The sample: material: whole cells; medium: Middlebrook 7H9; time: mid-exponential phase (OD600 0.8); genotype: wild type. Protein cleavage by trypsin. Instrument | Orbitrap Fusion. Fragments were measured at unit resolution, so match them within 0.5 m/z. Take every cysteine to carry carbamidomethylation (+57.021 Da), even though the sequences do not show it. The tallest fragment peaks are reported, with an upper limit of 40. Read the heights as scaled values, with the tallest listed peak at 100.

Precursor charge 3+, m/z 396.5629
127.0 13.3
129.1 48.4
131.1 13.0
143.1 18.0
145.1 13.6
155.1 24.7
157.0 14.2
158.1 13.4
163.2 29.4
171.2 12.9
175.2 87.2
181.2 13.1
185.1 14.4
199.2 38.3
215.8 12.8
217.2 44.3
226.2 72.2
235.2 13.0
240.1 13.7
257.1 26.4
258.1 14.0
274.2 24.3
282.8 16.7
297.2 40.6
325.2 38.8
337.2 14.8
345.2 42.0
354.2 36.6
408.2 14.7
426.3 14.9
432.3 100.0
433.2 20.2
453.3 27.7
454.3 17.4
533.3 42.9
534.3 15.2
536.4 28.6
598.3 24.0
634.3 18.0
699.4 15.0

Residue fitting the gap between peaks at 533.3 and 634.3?
A residue mass of 101.0, that of threonine (T), matches the observed gap of 101.0.

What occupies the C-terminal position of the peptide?
Residue: arginine (R).

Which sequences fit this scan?
KPGAVTTTSAVR (0.99)

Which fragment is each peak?
y(1) at 175.2, b(2) at 226.2, y(2) at 274.2, b(4)-NH3 at 337.2, y(3) at 345.2, b(4) at 354.2, y(4) at 432.3, y(4) isotope at 433.2, b(5) or y(9)(2+) at 453.3, y(5) at 533.3, y(5) isotope at 534.3, b(6)-H2O at 536.4, y(6) at 634.3

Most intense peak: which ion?
The peak at m/z 432.3 is y(4): the last 4 residues (SAVR), charge 1+.

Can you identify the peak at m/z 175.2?
m/z: 175.2 | Ion: y(1) | Description: the last residue (R), charge 1+

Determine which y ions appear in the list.
y1, y2, y3, y4, y5 and y6.